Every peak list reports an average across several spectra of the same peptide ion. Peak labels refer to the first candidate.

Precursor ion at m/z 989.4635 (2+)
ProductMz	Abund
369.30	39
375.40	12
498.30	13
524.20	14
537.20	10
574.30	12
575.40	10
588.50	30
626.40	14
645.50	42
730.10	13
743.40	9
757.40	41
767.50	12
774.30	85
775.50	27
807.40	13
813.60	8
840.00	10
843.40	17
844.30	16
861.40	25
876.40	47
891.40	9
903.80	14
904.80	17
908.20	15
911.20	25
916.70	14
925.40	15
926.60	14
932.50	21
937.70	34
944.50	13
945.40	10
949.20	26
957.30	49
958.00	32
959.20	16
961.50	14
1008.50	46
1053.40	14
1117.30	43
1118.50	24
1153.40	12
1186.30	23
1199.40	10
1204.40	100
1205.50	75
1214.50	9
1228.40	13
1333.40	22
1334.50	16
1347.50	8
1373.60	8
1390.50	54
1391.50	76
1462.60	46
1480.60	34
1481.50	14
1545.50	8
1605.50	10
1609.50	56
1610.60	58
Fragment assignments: 369.30 = y3+; 498.30 = y4+; 645.50 = y5+; 1117.30 = y9+; 1390.50 = y11+; 932.50 = y16++; 588.50 = b6+; 861.40 = b8+; 1008.50 = b9+; 1333.40 = b12+; 1480.60 = b13+; 1609.50 = b14+; 1373.60 = y11-NH3+; 843.40 = b8-H2O+; 1462.60 = b13-H2O+; 757.40 = b7-NH3+ or y6-NH3+; 774.30 = y6+ or b7+; 1204.40 = y10+ or b11+; 1118.50 = y9+ iso1; 1334.50 = b12+ iso1; 1481.50 = b13+ iso1; 1610.60 = b14+ iso1
Rank 1: NIM[+15.9949]AAAWSM[+15.9949]PVEFEPPR (very strong)
PTMs: oxidation on M3 and oxidation on M9
Matched intensity: 51%
Source protein: Uncharacterized protein YddH (yddH, P76121)
Stretches of unproven order: I2-A6, W7-S8, P10-E12, P15-R17

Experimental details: The biological source of the sample is Escherichia coli. Fragmented by CID. Fragment masses are of low resolution, good to about 0.5 m/z.